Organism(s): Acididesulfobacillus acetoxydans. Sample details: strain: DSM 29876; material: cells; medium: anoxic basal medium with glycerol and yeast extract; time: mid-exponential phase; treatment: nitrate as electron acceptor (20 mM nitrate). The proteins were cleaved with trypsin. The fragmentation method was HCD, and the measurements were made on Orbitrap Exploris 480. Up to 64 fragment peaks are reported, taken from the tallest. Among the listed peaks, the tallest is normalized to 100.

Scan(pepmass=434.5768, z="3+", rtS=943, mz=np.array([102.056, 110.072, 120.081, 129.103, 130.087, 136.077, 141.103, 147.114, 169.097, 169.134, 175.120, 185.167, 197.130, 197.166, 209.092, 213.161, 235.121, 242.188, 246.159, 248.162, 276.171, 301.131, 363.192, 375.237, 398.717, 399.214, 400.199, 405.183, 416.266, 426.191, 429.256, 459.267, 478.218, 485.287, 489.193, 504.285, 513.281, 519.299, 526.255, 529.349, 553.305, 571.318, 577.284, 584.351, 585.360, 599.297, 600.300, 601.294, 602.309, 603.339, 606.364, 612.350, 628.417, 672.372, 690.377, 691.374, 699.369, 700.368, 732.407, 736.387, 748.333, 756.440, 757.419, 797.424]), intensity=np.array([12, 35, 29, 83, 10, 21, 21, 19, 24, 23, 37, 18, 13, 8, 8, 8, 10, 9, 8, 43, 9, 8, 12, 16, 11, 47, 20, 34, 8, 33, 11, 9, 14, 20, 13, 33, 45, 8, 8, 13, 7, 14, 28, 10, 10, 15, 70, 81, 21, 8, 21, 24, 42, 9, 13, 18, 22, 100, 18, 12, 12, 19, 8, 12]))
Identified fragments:
m/z 147.114: y1 +K
m/z 248.162: y2 +T
m/z 363.192: y3 +D
m/z 478.218: y4 +D
m/z 577.284: y5 +V
m/z 690.377: y6 +L
m/z 400.199: b4
m/z 513.281: b5 +I
m/z 612.350: b6 +V
m/z 129.103: y1-H2O
m/z 130.087: y1-NH3
m/z 485.287: a5
Likeliest peptide: RADGIVLVDDTK - high
Elemental formula: C55H96N16O20 | Bonds covered: 8 of 11 | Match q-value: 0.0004 | Source protein: 4Fe-4S ferredoxin-type, iron-sulphur binding domain protein (DEACI_1012, A0A8S0W772) | Protein positions: 80-91 | Neutral mass: 1300.709 Da